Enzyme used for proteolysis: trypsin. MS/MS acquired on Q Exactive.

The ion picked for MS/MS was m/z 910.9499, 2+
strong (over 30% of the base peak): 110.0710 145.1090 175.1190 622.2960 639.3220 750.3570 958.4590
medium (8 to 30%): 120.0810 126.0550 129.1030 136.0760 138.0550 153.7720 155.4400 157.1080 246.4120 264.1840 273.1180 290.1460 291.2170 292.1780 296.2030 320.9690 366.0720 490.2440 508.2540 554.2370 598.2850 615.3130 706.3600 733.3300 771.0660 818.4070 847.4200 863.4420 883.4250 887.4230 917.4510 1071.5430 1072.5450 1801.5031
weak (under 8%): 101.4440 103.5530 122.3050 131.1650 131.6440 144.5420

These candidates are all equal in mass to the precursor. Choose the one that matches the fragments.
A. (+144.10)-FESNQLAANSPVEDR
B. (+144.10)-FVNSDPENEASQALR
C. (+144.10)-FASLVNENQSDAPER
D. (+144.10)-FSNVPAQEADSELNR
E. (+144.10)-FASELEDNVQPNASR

(+144.10)-FESNQLAANSPVEDR, listed as A. Count the b and y ions that match: 11 for A, 2 for B, 2 for C, 2 for D and 2 for E.

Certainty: confident, 99%
Interpreted peaks: 120.08 -> imm. F | 145.11 -> whole tag | 157.11 -> y1-H2O+ | 175.12 -> y1+ | 264.18 -> a1+ | 273.12 -> y2-NH3+ | 290.15 -> y2+ | 292.18 -> b1+ | 490.24 -> b3-H2O+ | 508.25 -> b3+ | 598.29 -> y5-NH3+ | 615.31 -> y5+ | 622.30 -> b4+ | 733.33 -> b5-NH3+ | 750.36 -> b5+ | 863.44 -> b6+ | 887.42 -> y8+ | 917.45 -> b7-NH3+ | 958.46 -> y9+ | 1071.54 -> y10+ | 1072.55 -> y10+ M+1